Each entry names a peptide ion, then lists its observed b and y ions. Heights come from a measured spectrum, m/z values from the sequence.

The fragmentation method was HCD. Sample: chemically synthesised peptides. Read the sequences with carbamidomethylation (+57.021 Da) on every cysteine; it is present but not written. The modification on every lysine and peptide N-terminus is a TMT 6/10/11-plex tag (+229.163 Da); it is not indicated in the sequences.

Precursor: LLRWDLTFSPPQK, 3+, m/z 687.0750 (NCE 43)
> 252.671;2 "y2(2+)"
> 301.197;61 "y3(2+)"
> 306.723;17 "b3(2+)"
> 343.254;25 "b1"
> 349.724;43 "y4(2+)"
> 376.276;76 "y1"
> 399.763;2 "b4(2+)"
> 456.338;16 "b2"
> 457.276;93 "b5(2+)"
> 504.334;42 "y2"
> 513.819;9 "b6(2+)"
> 564.342;15 "b7(2+)"
> 601.387;100 "y3"
> 612.439;6 "b3"
> 637.877;8 "b8(2+)"
> 681.393;8 "b9(2+)"
> 698.440;52 "y4"
> 729.919;2 "b10(2+)"
> 785.472;9 "y5"
> 798.519;2 "b4"
> 913.546;15 "b5"
> 932.540;2 "y6"
> 1026.630;2 "b6"
> 1127.677;3 "b7"
> 1146.672;1 "y8"
> 1274.746;2 "b8"
> 1361.778;1 "b9"

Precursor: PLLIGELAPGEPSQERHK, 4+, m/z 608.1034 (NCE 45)
> 257.171;2 "y2(2+)"
> 327.223;2 "b1"
> 335.222;6 "y3(2+)"
> 376.276;57 "y1"
> 440.307;47 "b2"
> 465.251;3 "y10(3+)"
> 507.288;3 "y6(2+)"
> 513.335;21 "y2"
> 553.391;100 "b3"
> 555.815;54 "y7(2+)"
> 620.336;5 "y8(2+)"
> 648.847;26 "y9(2+)"
> 666.475;34 "b4"
> 669.436;3 "y3"
> 697.373;42 "y10(2+)"
> 723.497;47 "b5"
> 732.891;6 "y11(2+)"
> 798.478;3 "y4"
> 852.539;82 "b6"
> 965.623;8 "b7"
> 1013.569;4 "y6"
> 1110.622;9 "y7"

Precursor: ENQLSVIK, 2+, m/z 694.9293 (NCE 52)
> 359.213;100 "b1"
> 376.276;49 "y1"
> 473.256;68 "b2"
> 489.360;18 "y2"
> 588.428;3 "y3"
> 601.314;50 "b3"
> 675.460;3 "y4"
> 714.398;13 "b4"
> 801.430;6 "b5"

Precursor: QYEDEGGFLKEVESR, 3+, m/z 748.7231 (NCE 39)
> 120.081;22 "F immonium"
> 175.119;33 "y1"
> 262.151;100 "y2"
> 358.229;50 "b1"
> 391.194;7 "y3"
> 488.785;4 "y6(2+)"
> 490.262;20 "y4"
> 521.292;16 "b2"
> 545.327;6 "y7(2+)"
> 618.861;5 "y8(2+)"
> 619.305;9 "y5"
> 647.372;4 "y9(2+)"
> 650.335;18 "b3"
> 675.883;19 "y10(2+)"
> 740.404;36 "y11(2+)"
> 765.362;43 "b4"
> 797.917;7 "y12(2+)"
> 813.432;11 "b10(2+)"
> 862.439;6 "y13(2+)"
> 877.954;16 "b11(2+)"
> 894.404;8 "b5"
> 927.488;7 "b12(2+)"
> 943.970;13 "y14(2+)"
> 951.426;5 "b6"
> 976.562;6 "y6"
> 992.009;10 "b13(2+)"
> 1008.447;17 "b7"
> 1035.525;11 "b14(2+)"
> 1089.646;4 "y7"
> 1155.516;7 "b8"
> 1268.600;4 "b9"
> 1293.736;1 "y9"
> 1350.758;3 "y10"
> 1479.800;1 "y11"
> 1594.827;1 "y12"

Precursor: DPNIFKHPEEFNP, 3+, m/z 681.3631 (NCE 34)
> 116.071;21 "y1"
> 230.114;4 "y2"
> 345.197;40 "b1"
> 442.250;2 "b2"
> 556.293;45 "b3"
> 587.355;56 "b6(2+)"
> 655.885;100 "b7(2+)"
> 669.377;8 "b4"
> 732.320;3 "y6"
> 768.932;7 "b9(2+)"
> 816.445;4 "b5"
> 833.454;13 "b10(2+)"
> 849.446;1 "y12(2+)"
> 869.379;1 "y7"
> 906.988;5 "b11(2+)"
> 964.009;8 "b12(2+)"
> 1310.762;1 "b7"

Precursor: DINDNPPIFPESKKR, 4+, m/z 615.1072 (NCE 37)
> 175.119;4 "y1"
> 326.227;1 "y4(3+)"
> 345.197;12 "b1"
> 401.592;3 "y6(3+)"
> 450.615;3 "y7(3+)"
> 458.281;16 "b2"
> 488.837;6 "y4(2+)"
> 520.661;24 "y9(3+)"
> 553.012;33 "y10(3+)"
> 572.324;17 "b3"
> 601.885;37 "y6(2+)"
> 675.419;35 "y7(2+)"
> 687.351;56 "b4"
> 731.961;20 "y8(2+)"
> 761.770;1 "b14(3+)"
> 780.487;100 "y9(2+)"
> 801.394;49 "b5"
> 829.014;22 "y10(2+)"
> 1202.762;5 "y6"
> 1349.831;1 "y7"

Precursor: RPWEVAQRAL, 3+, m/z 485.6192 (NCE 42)
> 132.102;27 "y1"
> 193.639;18 "b1(2+)"
> 203.139;11 "y2"
> 242.166;2 "b2(2+)"
> 335.205;7 "b3(2+)"
> 359.240;12 "y3"
> 386.271;10 "b1"
> 399.727;74 "b4(2+)"
> 449.261;51 "b5(2+)"
> 483.324;5 "b2"
> 484.779;69 "b6(2+)"
> 487.299;26 "y4"
> 548.809;48 "b7(2+)"
> 558.336;100 "y5"
> 657.404;59 "y6"
> 786.447;29 "y7"
> 798.446;12 "b4"
> 897.514;5 "b5"
> 968.552;8 "b6"
> 972.526;9 "y8"
> 1069.579;22 "y9"
> 1096.610;2 "b7"

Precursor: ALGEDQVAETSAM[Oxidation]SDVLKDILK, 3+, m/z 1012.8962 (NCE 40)
> 301.207;65 "b1"
> 376.276;94 "y1"
> 414.291;34 "b2"
> 471.313;44 "b3"
> 489.360;38 "y2"
> 537.868;11 "y5(2+)"
> 594.410;7 "y6(2+)"
> 600.355;35 "b4"
> 602.444;46 "y3"
> 643.944;28 "y7(2+)"
> 701.458;11 "y8(2+)"
> 715.382;100 "b5"
> 717.471;25 "y4"
> 744.974;9 "y9(2+)"
> 843.441;86 "b6"
> 942.509;44 "b7"
> 1074.729;18 "y5"
> 1142.589;26 "b9"
> 1187.813;14 "y6"
> 1243.637;10 "b10"
> 1286.881;5 "y7"
> 1401.706;6 "b12"
> 1488.940;6 "y9"

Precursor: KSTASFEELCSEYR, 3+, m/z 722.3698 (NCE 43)
> 175.119;89 "y1"
> 294.218;12 "b1(2+)"
> 337.734;19 "b2(2+)"
> 338.182;100 "y2"
> 388.258;43 "b3(2+)"
> 423.776;36 "b4(2+)"
> 467.225;6 "y3"
> 467.292;65 "b5(2+)"
> 540.826;33 "b6(2+)"
> 554.257;16 "y4"
> 587.428;11 "b1"
> 605.348;75 "b7(2+)"
> 669.869;67 "b8(2+)"
> 674.460;5 "b2"
> 714.288;22 "y5"
> 726.411;6 "b9(2+)"
> 775.508;5 "b3"
> 827.372;23 "y6"
> 846.545;6 "b4"
> 933.577;8 "b5"
> 956.414;16 "y7"
> 1080.645;2 "b6"
> 1085.457;9 "y8"
> 1209.688;4 "b7"
> 1232.525;6 "y9"
> 1319.557;7 "y10"
> 1338.731;4 "b8"
> 1390.594;4 "y11"
> 1491.642;2 "y12"
> 1578.674;4 "y13"

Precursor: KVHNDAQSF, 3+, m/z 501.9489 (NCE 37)
> 166.086;23 "y1"
> 253.118;13 "y2"
> 294.218;2 "b1(2+)"
> 343.752;6 "b2(2+)"
> 412.281;19 "b3(2+)"
> 469.303;10 "b4(2+)"
> 526.816;100 "b5(2+)"
> 562.335;35 "b6(2+)"
> 587.428;5 "b1"
> 626.364;18 "b7(2+)"
> 669.880;2 "b8(2+)"
> 686.497;2 "b2"

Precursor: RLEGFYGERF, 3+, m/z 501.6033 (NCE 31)
> 166.086;45 "y1"
> 193.639;11 "b1(2+)"
> 314.703;42 "b3(2+)"
> 322.187;26 "y2"
> 336.161;11 "y5(2+)"
> 343.213;10 "b4(2+)"
> 416.748;10 "b5(2+)"
> 451.230;9 "y3"
> 498.279;32 "b6(2+)"
> 508.251;98 "y4"
> 526.790;50 "b7(2+)"
> 591.311;100 "b8(2+)"
> 671.315;89 "y5"
> 818.383;15 "y6"
> 832.488;11 "b5"
> 875.405;44 "y7"
> 1117.531;10 "y9"

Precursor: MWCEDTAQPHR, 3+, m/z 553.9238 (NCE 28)
> 175.119;15 "y1"
> 205.119;19 "y3(2+)"
> 304.667;3 "y5(2+)"
> 312.178;8 "y2"
> 355.191;11 "y6(2+)"
> 361.211;11 "b1"
> 409.231;100 "y3"
> 412.704;5 "y7(2+)"
> 537.289;34 "y4"
> 547.290;28 "b2"
> 608.326;35 "y5"
> 707.321;30 "b3"
> 709.374;21 "y6"
> 743.326;2 "b10(2+)"
> 824.401;17 "y7"
> 836.363;14 "b4"
> 951.390;27 "b5"
> 953.444;11 "y8"
> 1052.438;9 "b6"
> 1123.475;14 "b7"
> 1251.534;5 "b8"

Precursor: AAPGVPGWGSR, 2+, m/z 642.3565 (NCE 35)
> 175.119;26 "y1"
> 262.151;2 "y2"
> 301.207;91 "b1"
> 319.172;5 "y3"
> 330.167;1 "y6(2+)"
> 372.244;100 "b2"
> 456.738;1 "y9(2+)"
> 469.297;2 "b3"
> 505.252;3 "y4"
> 526.319;25 "b4"
> 562.273;2 "y5"
> 625.387;62 "b5"
> 659.326;35 "y6"
> 758.394;2 "y7"
> 779.461;9 "b7"
> 815.416;6 "y8"
> 912.469;52 "y9"
> 983.506;21 "y10"
> 1022.562;2 "b9"
> 1109.594;4 "b10"

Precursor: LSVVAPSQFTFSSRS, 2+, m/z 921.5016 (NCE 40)
> 262.151;7 "y2"
> 343.254;62 "b1"
> 349.183;9 "y3"
> 430.286;100 "b2"
> 436.215;6 "y4"
> 529.355;78 "b3"
> 583.283;7 "y5"
> 628.423;69 "b4"
> 684.331;5 "y6"
> 699.460;66 "b5"
> 831.400;5 "y7"
> 868.980;1 "b14(2+)"
> 883.545;6 "b7"
> 959.458;4 "y8"
> 1011.604;6 "b8"
> 1046.490;3 "y9"
> 1143.543;25 "y10"
> 1158.672;1 "b9"
> 1214.580;16 "y11"
> 1313.648;12 "y12"
> 1412.717;6 "y13"
> 1499.749;8 "y14"